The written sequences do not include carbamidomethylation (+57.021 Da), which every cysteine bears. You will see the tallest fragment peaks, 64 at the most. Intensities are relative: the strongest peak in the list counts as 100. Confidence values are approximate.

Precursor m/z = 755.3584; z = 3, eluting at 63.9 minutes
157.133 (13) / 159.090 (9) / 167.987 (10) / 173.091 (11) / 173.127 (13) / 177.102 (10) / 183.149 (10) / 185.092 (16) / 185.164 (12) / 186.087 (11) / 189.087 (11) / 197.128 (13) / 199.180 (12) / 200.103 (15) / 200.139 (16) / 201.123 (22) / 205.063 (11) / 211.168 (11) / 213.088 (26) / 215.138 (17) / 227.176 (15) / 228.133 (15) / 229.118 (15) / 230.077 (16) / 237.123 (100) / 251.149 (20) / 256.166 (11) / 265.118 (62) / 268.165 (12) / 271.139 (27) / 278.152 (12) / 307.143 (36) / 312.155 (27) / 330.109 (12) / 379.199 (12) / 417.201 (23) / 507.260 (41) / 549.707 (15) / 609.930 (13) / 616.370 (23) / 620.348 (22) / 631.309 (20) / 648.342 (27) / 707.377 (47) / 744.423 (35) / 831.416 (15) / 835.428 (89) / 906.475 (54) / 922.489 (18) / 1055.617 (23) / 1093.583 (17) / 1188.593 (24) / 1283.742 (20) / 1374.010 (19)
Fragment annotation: 307.14 is y2 +CK, 507.26 is y4 +SL, 620.35 is y5 +I, 707.38 is y6 +S, 835.43 is y8 +GA, 906.48 is y9 +A, 265.12 is b2 +TY, 648.34 is b6, 631.31 is b6-NH3, 237.12 is a2, 189.09 is internal-TS, 200.10 is internal-AGA, 200.14 is internal-NI-CO, 201.12 is internal-SL, 228.13 is internal-NI, 229.12 is internal-LD, 271.14 is internal-VGN, 417.20 is internal-TSLD
What it could be:
1. TYVGNIM(ox)TSLDM(ox)AGASISLCK: strong
Modifications: oxidation on M7 and oxidation on M12 | Molecular formula: C94H158N24O34S3 | Monoisotopic mass: 2263.0534 Da | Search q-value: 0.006 | Protein's organism: Pseudoramibacter alactolyticus | Neutral mass: 2263.053 Da

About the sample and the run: Species in the dataset: Anaerostipes caccae and Pseudoramibacter alactolyticus. Sample details: material: cells; time: mid-exponential phase. The digest was prepared with trypsin. Spectra from Q Exactive, fragmentation method HCD.